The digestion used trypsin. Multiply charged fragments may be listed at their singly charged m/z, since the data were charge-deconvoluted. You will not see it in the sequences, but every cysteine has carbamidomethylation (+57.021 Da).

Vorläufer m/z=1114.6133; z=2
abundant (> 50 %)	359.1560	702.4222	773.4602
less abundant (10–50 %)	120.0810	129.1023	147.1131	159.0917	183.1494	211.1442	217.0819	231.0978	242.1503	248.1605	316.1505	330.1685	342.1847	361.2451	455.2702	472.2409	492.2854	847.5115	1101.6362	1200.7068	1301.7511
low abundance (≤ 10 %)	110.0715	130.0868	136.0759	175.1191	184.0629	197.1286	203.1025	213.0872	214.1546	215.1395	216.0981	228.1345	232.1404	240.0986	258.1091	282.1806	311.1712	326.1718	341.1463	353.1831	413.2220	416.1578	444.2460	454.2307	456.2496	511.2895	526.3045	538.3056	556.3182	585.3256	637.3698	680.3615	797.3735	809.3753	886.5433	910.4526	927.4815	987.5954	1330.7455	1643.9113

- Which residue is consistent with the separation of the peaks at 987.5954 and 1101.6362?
  The separation is 114.0408, consistent with asparagine (N) at residue mass 114.0429.

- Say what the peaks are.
  147.1131 -> y1 | 248.1605 -> y2 | 361.2451 -> y3 | 492.2854 -> y4 | 702.4222 -> y6 | 773.4602 -> y7 | 886.5433 -> y8 | 987.5954 -> y9 | 1101.6362 -> y10 | 1200.7068 -> y11 | 1301.7511 -> y12 | 1643.9113 -> y15 | 231.0978 -> b2 | 359.1560 -> b3 | 472.2409 -> b4 | 585.3256 -> b5 | 927.4815 -> b8 | 129.1023 -> y1-H2O | 130.0868 -> y1-NH3 | 213.0872 -> b2-H2O | 341.1463 -> b3-H2O | 454.2307 -> b4-H2O | 797.3735 -> b7-NH3 | 910.4526 -> b8-NH3 | 203.1025 -> a2 | 444.2460 -> a4 | 183.1494 -> internal PI-CO | 197.1286 -> internal LT-H2O | 211.1442 -> internal PI | 214.1546 -> internal QL-CO | 215.1395 -> internal LT | 216.0981 -> internal NT | 228.1345 -> internal NL | 240.0986 -> internal EQ-H2O | 242.1503 -> internal QL | 258.1091 -> internal EQ | 282.1806 -> internal IAP | 342.1847 -> internal PIM | 413.2220 -> internal APIM | 455.2702 -> internal PIML | 456.2496 -> internal LLDN | 556.3182 -> internal PIMLT

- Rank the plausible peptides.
  1. TEQLLDNLTVNTIAPIMLTK	0.99

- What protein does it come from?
  C-factor (LOC118267039, A0A9R0EIB3, Spodoptera frugiperda), residues 101 to 120; number of other genes with the same peptide: 1.